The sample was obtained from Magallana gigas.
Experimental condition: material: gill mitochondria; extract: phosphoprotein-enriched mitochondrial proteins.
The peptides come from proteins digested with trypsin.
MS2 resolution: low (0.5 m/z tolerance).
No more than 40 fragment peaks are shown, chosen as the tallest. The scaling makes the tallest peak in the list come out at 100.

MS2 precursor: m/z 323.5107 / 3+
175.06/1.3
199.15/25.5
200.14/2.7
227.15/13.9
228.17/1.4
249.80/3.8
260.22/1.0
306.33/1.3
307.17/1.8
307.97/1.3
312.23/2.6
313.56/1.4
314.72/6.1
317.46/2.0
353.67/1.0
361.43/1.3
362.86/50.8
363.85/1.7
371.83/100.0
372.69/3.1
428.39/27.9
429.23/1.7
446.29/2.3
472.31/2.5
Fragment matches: y2+ at 312.23; y4++ at 249.80; y6++ at 371.83; y7++ at 428.39; b2+ at 227.15; y6-H2O++ at 362.86; a2+ at 199.15
Sequence: LIEDSVHR
Assignment confidence: almost certain
Other possibilities: none
PTMs: none; Chemical formula: C41H69N13O14; Precursor error: +1.6 ppm; Matched intensity: 87%; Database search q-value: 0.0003; Taxon: Magallana gigas; Precursor neutral mass: 967.510 Da; Order taken from the database: E3-D4, S5-V6, H7-R8